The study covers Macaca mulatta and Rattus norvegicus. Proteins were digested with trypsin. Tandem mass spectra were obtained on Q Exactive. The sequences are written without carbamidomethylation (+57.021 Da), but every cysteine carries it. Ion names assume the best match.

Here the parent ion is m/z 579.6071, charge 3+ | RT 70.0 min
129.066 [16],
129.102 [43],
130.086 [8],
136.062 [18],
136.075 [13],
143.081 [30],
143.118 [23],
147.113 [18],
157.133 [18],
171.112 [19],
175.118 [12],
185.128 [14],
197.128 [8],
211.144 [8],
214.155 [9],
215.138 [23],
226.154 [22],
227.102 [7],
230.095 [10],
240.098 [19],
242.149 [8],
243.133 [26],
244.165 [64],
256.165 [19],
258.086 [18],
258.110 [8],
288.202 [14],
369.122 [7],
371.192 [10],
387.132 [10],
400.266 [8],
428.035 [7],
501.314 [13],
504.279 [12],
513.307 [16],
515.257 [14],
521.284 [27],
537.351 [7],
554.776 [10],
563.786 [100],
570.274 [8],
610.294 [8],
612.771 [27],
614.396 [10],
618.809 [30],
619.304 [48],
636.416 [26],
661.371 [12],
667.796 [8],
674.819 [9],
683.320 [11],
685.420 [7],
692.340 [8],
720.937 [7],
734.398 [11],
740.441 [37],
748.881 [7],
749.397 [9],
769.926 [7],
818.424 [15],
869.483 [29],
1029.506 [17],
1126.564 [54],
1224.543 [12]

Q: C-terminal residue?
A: That is lysine (K).

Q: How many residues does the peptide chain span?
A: 15 residues in total.

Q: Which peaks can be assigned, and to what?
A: 129.102: y1-H2O | 130.086: y1-NH3 | 143.081: b2 | 147.113: y1 | 157.133: internal AL-CO | 185.128: internal AL | 197.128: internal LT-H2O | 215.138: internal LT | 226.154: y2-H2O | 240.098: internal EQ-H2O | 243.133: internal LE | 244.165: y2 | 256.165: b3 | 258.110: internal EQ | 369.122: internal PCE-H2O | 371.192: internal LEQ | 387.132: internal PCE | 400.266: y3 | 501.314: y4 | 515.257: y9-H3PO4^2 | 563.786: y10-H3PO4^2 | 612.771: y10^2 | 614.396: y5 | 667.796: y11-H2O^2 | 692.340: y12-H3PO4^2 | 740.441: y7-H3PO4 | 748.881: y13-H3PO4^2 | 869.483: y8-H3PO4 | 1029.506: y9-H3PO4 | 1126.564: y10-H3PO4 | 1224.543: y10

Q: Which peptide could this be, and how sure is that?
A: AALEQPCEGS(ph)LTRPK
Est. probability: 0.99
Alternative assignments: none in contention

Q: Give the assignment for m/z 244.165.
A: m/z 244.165 corresponds to y2, i.e. the last 2 residues (PK), charge 1+.

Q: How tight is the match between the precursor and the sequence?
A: Referenced to the computed m/z of 579.6061, the error is +1.7 ppm.

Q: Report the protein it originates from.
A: Complexin-2 (Cplx2, P84087, Rattus norvegicus), residues 84 to 98.

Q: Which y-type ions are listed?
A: y1, y2, y3, y4, y5 and y10.